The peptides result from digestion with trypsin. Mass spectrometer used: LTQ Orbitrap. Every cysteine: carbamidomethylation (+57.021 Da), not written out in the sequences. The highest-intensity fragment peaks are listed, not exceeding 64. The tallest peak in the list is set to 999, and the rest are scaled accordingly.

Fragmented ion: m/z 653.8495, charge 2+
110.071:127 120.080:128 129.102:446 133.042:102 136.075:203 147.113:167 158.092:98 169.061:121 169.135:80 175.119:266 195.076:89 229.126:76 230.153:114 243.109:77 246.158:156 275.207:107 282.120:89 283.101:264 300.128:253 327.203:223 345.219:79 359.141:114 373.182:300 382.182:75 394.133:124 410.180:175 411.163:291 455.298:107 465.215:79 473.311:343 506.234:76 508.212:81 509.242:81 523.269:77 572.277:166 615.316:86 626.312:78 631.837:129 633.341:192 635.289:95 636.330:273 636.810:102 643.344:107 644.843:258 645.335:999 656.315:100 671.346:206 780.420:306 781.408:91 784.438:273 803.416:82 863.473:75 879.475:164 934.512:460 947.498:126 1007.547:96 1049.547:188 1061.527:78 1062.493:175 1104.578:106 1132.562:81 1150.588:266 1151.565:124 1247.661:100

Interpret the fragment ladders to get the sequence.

The 2+ precursor at m/z 653.8495 corresponds to a neutral mass of 1305.684 Da.

y series, read from the C-terminus, starting from water plus a proton (19.018):
y1 175.119: +156.101 = R
y2 246.158: +71.039 = A
y4 523.269: +277.111 = a gap that could be N + Y
y? 863.473: +340.204 = a stretch of undetermined residues
y? 934.512: +71.039 = A
y? 1049.547: +115.035 = D
y? 1150.588: +101.041 = T
From the final y ion to the full peptide (MH+): 156.10 = R

b series (read from the N-terminus; start 1.007, a proton):
b? 373.182: +372.175 = maybe W + W
b? 572.277: +199.095 = a gap that could be A + Q
b? 671.346: +99.069 = V
b? 784.438: +113.092 = L/I
b? 947.498: +163.060 = Y
b? 1061.527: +114.029 = N
b? 1132.562: +71.035 = A
Subtracting water and the last b ion from MH+: 156.12 = R

The complement of y 863.473 lies 128.05 from b 572.277: Q

The spectrum matches RTDAQVLYNAR, whose calculated mass is 1305.679 Da. The steps do not tell L from I, so the letters chosen there are not shown by the ladders.

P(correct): 99%
Assignments: 136.075 immonium Y, 158.092 y1-NH3, 175.119 y1, 229.126 y2-NH3, 246.158 y2, 373.182 b3, 506.234 y4-NH3, 523.269 y4, 572.277 b5, 644.843 prec-H2O++, 645.335 prec-NH3++, 671.346 b6, 784.438 b7, 863.473 y7, 934.512 y8, 947.498 b8, 1049.547 y9, 1061.527 b9, 1104.578 a10, 1132.562 b10, 1150.588 y10